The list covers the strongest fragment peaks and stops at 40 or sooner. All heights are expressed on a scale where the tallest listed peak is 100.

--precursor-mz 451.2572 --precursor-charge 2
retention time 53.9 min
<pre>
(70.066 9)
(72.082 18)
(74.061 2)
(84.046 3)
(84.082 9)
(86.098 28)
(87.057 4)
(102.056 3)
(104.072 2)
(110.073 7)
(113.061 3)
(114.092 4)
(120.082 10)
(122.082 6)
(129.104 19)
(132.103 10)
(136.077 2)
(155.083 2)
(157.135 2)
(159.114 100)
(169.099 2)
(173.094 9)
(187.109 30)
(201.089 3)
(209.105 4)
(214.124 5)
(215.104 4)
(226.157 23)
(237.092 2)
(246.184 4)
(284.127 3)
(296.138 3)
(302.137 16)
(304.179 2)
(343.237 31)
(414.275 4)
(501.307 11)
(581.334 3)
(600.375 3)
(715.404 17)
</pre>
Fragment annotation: imm(P) 70.066, imm(V) 72.082, imm(K-NH3) 84.082, a2 159.114, b2-H2O 169.099, b2 187.109, int. VD 215.104, int. PK 226.157, y2 246.184, b3-H2O 284.127, b3 302.137, y3 343.237, y4 414.275, y5 501.307, y6 600.375, y7 715.404
Proposed sequence: SVDVSAPKV
Chance of being right: 99%
Modified residues: none
Chemical formula: C39H68N10O14
Theoretical neutral mass: 900.4916 Da
Precursor mass error: +9.1 ppm
Bond coverage: 6 of 8
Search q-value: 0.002
Neutral mass: 900.500 Da

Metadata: The sample originates from Homo sapiens. Digestion enzyme: none used. MS instrument: Q Exactive HF | fragmentation: HCD.